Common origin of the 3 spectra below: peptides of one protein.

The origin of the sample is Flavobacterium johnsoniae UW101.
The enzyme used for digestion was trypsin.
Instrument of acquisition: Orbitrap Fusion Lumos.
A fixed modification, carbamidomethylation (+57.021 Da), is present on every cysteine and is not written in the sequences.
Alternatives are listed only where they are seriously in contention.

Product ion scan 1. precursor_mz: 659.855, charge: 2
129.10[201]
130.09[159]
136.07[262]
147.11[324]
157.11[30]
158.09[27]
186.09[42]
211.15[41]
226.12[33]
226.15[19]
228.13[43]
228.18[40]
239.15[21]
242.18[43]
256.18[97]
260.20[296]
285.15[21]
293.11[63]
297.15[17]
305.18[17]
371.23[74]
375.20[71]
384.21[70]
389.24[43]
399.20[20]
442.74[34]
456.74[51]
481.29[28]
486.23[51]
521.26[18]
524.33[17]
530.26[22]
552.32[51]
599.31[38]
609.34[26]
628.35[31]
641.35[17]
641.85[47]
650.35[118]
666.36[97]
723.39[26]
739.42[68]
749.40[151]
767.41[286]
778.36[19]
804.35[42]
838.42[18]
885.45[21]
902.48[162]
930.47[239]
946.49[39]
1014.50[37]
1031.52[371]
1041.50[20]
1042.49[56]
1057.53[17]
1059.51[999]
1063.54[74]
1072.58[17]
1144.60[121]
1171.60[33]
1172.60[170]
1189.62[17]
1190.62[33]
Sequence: RVPGAAGGTYEIK [0.99]
Labelled peaks: 129.10 -> y1-H2O | 130.09 -> y1-NH3 | 136.07 -> Y immonium | 147.11 -> y1 | 186.09 -> internal AGG | 226.12 -> internal PGA | 228.18 -> a2 | 239.15 -> b2-NH3 | 242.18 -> y2-H2O | 256.18 -> b2 | 260.20 -> y2 | 293.11 -> internal YE | 297.15 -> internal PGAA | 305.18 -> b7++ | 371.23 -> y3-H2O | 375.20 -> b9-H2O++ | 384.21 -> b9++ | 389.24 -> y3 | 456.74 -> b10-H2O++ | 481.29 -> b5 | 521.26 -> b11-H2O++ | 524.33 -> a6 | 530.26 -> b11++ | 552.32 -> b6 | 609.34 -> b7 | 666.36 -> b8 | 739.42 -> a9 | 749.40 -> b9-H2O | 767.41 -> b9 | 838.42 -> y8 | 902.48 -> a10 | 930.47 -> b10 | 1031.52 -> a11 | 1041.50 -> b11-H2O | 1042.49 -> b11-NH3 | 1059.51 -> b11 | 1063.54 -> y11 | 1144.60 -> y12-H2O | 1172.60 -> b12

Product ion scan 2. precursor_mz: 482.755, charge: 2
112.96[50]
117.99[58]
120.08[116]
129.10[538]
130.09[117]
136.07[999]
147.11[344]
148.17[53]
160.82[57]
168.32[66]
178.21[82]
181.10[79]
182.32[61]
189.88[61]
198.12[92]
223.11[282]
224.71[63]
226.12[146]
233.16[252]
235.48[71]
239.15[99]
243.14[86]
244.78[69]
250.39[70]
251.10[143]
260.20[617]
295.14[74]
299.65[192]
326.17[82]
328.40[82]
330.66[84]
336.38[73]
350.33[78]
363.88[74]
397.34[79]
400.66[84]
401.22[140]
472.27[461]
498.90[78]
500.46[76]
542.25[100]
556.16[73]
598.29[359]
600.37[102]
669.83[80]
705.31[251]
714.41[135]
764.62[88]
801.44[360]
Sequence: YSNKPN(+0.98)LK [0.99]
Labelled peaks: 129.10 -> y1-H2O | 130.09 -> y1-NH3 | 136.07 -> Y immonium | 147.11 -> y1 | 223.11 -> a2 | 243.14 -> internal NK | 251.10 -> b2 | 260.20 -> y2 | 326.17 -> internal PN(+0.98)L | 401.22 -> y7++ | 472.27 -> y4 | 600.37 -> y5 | 705.31 -> b6 | 714.41 -> y6 | 801.44 -> y7

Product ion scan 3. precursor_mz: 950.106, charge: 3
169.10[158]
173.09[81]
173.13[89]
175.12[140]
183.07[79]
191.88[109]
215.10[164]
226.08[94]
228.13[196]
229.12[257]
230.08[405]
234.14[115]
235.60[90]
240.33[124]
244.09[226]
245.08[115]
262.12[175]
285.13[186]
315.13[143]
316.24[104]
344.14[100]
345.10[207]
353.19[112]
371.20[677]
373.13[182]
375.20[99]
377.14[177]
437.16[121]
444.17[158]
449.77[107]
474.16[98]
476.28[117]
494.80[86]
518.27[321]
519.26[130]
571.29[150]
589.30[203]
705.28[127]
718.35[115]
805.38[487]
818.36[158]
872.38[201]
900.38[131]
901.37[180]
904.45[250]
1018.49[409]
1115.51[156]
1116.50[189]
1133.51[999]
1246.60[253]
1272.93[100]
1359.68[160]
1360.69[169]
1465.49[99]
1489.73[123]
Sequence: VDNDFNLAQDEVELIN(+0.98)NVSEAFHSK [0.90]; VDNDFNLAQDEVELINN(+0.98)VSEAFHSK [0.05]
Localization is not certain.
Labelled peaks, taking the likeliest candidate: 215.10 -> b2 | 228.13 -> internal NL | 229.12 -> internal EV | 230.08 -> internal DN | 234.14 -> y2 | 244.09 -> internal QD | 245.08 -> internal DE | 262.12 -> internal FN | 285.13 -> internal FH | 315.13 -> internal AQD | 344.14 -> internal DEV | 345.10 -> internal DND | 353.19 -> y3-H2O | 371.20 -> y3 | 373.13 -> internal QDE | 375.20 -> internal FNL | 377.14 -> internal NDF | 444.17 -> b4 | 518.27 -> y4 | 571.29 -> y5-H2O | 589.30 -> y5 | 705.28 -> b6 | 718.35 -> y6 | 805.38 -> y7 | 818.36 -> b7 | 872.38 -> b8-NH3 | 904.45 -> y8 | 1018.49 -> y9 | 1115.51 -> y10-H2O | 1116.50 -> y10-H2O isotope | 1133.51 -> y10 | 1246.60 -> y11 | 1359.68 -> y12 | 1360.69 -> y12 isotope

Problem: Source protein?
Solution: Candidate beta-glucosidase Glycoside hydrolase family 3 (Fjoh_3392, A5FEF5).

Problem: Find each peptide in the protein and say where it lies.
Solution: RVPGAAGGTYEIK (104-116), YSNKPNLK (387-394), VDNDFNLAQDEVELINNVSEAFHSK (537-561).

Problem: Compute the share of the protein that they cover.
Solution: Together they cover 46 out of 814 residues (6%).